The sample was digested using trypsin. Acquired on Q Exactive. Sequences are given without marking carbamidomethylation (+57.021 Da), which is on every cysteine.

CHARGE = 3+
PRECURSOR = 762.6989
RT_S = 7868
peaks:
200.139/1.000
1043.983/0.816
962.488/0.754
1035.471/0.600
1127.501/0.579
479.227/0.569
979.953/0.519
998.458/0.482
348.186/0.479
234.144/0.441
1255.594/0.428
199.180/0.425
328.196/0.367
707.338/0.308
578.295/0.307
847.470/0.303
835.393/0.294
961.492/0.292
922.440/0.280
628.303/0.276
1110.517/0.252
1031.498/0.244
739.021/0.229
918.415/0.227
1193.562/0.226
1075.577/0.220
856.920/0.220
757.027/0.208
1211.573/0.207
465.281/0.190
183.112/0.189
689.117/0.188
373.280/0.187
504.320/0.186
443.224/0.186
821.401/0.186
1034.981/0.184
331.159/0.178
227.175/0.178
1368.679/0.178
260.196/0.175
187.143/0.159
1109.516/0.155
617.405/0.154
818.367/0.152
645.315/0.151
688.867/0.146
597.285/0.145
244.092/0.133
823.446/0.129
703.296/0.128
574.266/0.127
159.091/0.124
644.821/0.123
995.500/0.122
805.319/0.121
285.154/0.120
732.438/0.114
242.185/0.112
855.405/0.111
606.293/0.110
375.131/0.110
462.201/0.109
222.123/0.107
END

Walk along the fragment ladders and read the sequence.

The 3+ precursor at m/z 762.6989 corresponds to a neutral mass of 2285.075 Da.

Beginning at water plus a proton (19.018), read the y ions from the C-terminus:
y2 234.144: +215.126 = a gap that could be K + S
y3 348.186: +114.042 = N
y4 479.227: +131.041 = M
y5 578.295: +99.068 = V
y6 707.338: +129.043 = E
y7 835.393: +128.055 = Q
y8 998.458: +163.065 = Y
y9 1127.501: +129.043 = E
y10 1255.594: +128.093 = K
y11 1368.679: +113.085 = L/I
Last y ion to MH+: 917.40 = an unread stretch

b-ion series, N-terminus onward, starting at 1.007 (a proton):
b2 200.139: +199.132 = a gap that could be A + K
b3 328.196: +128.057 = Q
b4 443.224: +115.028 = D
b5 574.266: +131.042 = M
b 918.415: +344.149 = an unread stretch
b 1031.498: +113.083 = L/I

From these steps alone: <199.132>QDM<344.149>LKEYQEVMN<215.126>. Leu and Ile weigh the same, so both are written L.

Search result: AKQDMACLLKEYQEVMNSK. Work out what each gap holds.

The gap of 199.132 is AK, calculated 199.132.
The gap of 344.149 is AC[+57.0215]L, calculated 344.152.
The gap of 215.126 is SK, calculated 215.127.
Total: 2285.085 Da calculated, 2285.075 Da from the precursor.

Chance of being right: 90%
Matched peaks: y2 234.14 | y3 348.19 | y4 479.23 | y5 578.30 | y6 707.34 | y7 835.39 | y8 998.46 | y9 1127.50 | y10 1255.59 | y10^2 628.30 | y11 1368.68 | y13^2 821.40 | y14^2 856.92 | y15^2 922.44 | y16^2 979.95 | y17^2 1043.98 | y18^3 739.02 | b2 200.14 | b3 328.20 | b4 443.22 | b5 574.27 | b8 918.42 | b9 1031.50 | b11^2 644.82 | y3-17 331.16 | y4-17 462.20 | y7-17 818.37 | y17-18^2 1034.98 | y17-17^2 1035.47 | b2-17 183.11 | precursor-17^3 757.03 | int(LK) 242.19 | int(QD) 244.09 | int(QDM) 375.13
Probable second peptide in the scan: IITHPNFNGNTLDNDIMLIK/3 at m/z 761.73, with b2 227.18 | y2 260.20 | y3 373.28 | b4 465.28 | y4 504.32 | y5 617.41 | b7 823.45